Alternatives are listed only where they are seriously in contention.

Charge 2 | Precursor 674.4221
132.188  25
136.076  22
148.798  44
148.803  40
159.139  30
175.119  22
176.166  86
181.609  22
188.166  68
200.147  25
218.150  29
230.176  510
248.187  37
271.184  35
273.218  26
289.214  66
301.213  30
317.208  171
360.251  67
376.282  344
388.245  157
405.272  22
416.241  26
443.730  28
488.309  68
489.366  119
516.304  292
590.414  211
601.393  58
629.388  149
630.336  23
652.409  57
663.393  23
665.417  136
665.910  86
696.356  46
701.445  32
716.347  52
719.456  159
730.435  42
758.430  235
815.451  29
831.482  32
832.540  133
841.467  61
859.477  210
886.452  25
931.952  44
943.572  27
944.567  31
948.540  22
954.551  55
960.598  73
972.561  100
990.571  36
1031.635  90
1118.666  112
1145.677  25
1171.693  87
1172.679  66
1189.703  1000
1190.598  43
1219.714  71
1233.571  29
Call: [TMT6plex]-SAQLETIK[TMT6plex]
Assignment confidence: secure
Modified residues: a TMT 6/10/11-plex tag on the N-terminus and a TMT 6/10/11-plex tag on K8; Chemical formula: C54[13C]8H108N12[15N]2O18; Theoretical neutral mass: 1346.8175 Da; Explained intensity: 52%; Bonds covered: 7 of 7; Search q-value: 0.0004; Protein: Phosphoenolpyruvate-protein phosphotransferase (ptsI, P08839); Location: 51-58; Protein's organism: Escherichia coli; Observed mass: 1346.830 Da; Termini: one end was not made by the enzyme; Order not fixed by the main ion series: none
Peak assignments: 289.214 a1 | 317.208 b1 | 360.251 a2 | 376.282 y1 | 388.245 b2 | 488.309 a3 | 489.366 y2 | 516.304 b3 | 590.414 y3 | 601.393 a4 | 629.388 b4 | 665.417 precursor-18^2 | 665.910 precursor-17^2 | 701.445 y4-18 | 719.456 y4 | 730.435 a5 | 758.430 b5 | 831.482 a6 | 832.540 y5 | 841.467 b6-18 | 859.477 b6 | 943.572 y6-17 | 944.567 a7 | 954.551 b7-18 | 960.598 y6 | 972.561 b7 | 1031.635 y7

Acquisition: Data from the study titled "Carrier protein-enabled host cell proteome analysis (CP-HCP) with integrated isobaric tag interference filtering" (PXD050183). Material from Escherichia coli was analysed. Experimental condition: strain: DH5-alpha; material: cell lysate digest; medium: LB broth. Protein digestion was performed with trypsin. Which instrument and fragmentation? Orbitrap Fusion and HCD.